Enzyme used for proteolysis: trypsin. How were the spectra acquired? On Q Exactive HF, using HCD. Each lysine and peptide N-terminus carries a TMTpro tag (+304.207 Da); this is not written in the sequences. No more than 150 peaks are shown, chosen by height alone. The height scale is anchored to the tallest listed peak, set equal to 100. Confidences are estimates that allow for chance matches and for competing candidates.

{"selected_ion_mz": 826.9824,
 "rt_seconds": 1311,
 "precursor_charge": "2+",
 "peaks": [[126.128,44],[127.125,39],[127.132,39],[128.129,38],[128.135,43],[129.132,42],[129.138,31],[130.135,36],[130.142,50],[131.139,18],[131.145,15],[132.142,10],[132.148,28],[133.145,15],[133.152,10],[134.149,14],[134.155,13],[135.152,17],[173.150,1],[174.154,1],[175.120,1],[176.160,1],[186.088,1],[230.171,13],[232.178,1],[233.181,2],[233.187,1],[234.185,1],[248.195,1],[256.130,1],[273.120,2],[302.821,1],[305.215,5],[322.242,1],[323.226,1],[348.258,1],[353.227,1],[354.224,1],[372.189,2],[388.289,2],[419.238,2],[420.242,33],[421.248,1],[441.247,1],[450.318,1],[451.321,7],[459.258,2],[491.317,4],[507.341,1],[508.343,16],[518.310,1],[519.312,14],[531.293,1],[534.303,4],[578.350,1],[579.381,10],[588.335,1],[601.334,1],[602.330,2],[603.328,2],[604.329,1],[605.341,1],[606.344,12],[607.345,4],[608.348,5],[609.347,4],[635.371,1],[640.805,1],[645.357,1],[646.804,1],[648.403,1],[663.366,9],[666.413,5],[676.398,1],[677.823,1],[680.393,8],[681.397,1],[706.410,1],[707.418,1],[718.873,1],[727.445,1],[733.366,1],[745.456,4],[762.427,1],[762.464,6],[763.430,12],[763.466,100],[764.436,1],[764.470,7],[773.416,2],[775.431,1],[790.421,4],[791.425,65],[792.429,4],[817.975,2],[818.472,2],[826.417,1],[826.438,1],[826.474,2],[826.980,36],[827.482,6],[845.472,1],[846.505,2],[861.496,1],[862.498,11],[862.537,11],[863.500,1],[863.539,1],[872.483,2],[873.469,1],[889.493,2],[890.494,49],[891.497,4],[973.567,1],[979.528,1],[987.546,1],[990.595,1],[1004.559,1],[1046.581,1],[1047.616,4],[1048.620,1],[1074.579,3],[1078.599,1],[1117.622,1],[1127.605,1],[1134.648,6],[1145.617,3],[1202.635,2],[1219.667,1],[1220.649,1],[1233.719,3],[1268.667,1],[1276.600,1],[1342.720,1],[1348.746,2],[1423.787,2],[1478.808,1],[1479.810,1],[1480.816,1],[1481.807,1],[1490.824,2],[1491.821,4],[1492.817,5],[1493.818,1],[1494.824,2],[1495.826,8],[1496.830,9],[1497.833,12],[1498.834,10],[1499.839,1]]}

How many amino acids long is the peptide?
11 residues long.

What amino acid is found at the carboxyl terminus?
Lysine (K)

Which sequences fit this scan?
1. DVSGQVPSAGK, probability 0.99

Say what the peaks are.
* 126.128 = reporter ion
* 127.125 = reporter ion
* 127.132 = reporter ion
* 128.129 = reporter ion
* 128.135 = reporter ion
* 129.132 = reporter ion
* 129.138 = reporter ion
* 130.135 = reporter ion
* 130.142 = reporter ion
* 131.139 = reporter ion
* 131.145 = reporter ion
* 132.142 = reporter ion
* 132.148 = reporter ion
* 133.145 = reporter ion
* 133.152 = reporter ion
* 134.149 = reporter ion
* 134.155 = reporter ion
* 135.152 = reporter ion
* 186.088 = int. GQ
* 256.130 = int. PSA
* 273.120 = int. SGQ
* 305.215 = cleaved tag
* 372.189 = int. VSGQ
* 420.242 = b1
* 421.248 = b1 isotope
* 451.321 = y1
* 491.317 = a2
* 508.343 = y2
* 519.312 = b2
* 578.350 = a3
* 579.381 = y3
* 588.335 = b3-H2O
* 606.344 = b3
* 607.345 = b3 isotope
* 635.371 = a4
* 645.357 = b4-H2O
* 648.403 = y4-H2O
* 663.366 = b4
* 666.413 = y4
* 745.456 = y5-H2O
* 763.430 = a5
* 763.466 = y5
* 764.436 = a5 isotope
* 764.470 = y5 isotope
* 773.416 = b5-H2O
* 791.425 = b5
* 792.429 = b5 isotope
* 817.975 = precursor-H2O(2+)
* 818.472 = precursor-H2O(2+) isotope
* 826.980 = precursor(2+)
* 827.482 = precursor(2+) isotope
* 862.498 = a6
* 862.537 = y6
* 863.500 = a6 isotope
* 863.539 = y6 isotope
* 872.483 = b6-H2O
* 873.469 = b6-NH3
* 890.494 = b6
* 891.497 = b6 isotope
* 973.567 = y7-NH3
* 987.546 = b7
* 990.595 = y7
* 1046.581 = a8
* 1047.616 = y8
* 1048.620 = y8 isotope
* 1074.579 = b8
* 1117.622 = y9-NH3
* 1127.605 = b9-H2O
* 1134.648 = y9
* 1145.617 = b9
* 1202.635 = b10
* 1233.719 = y10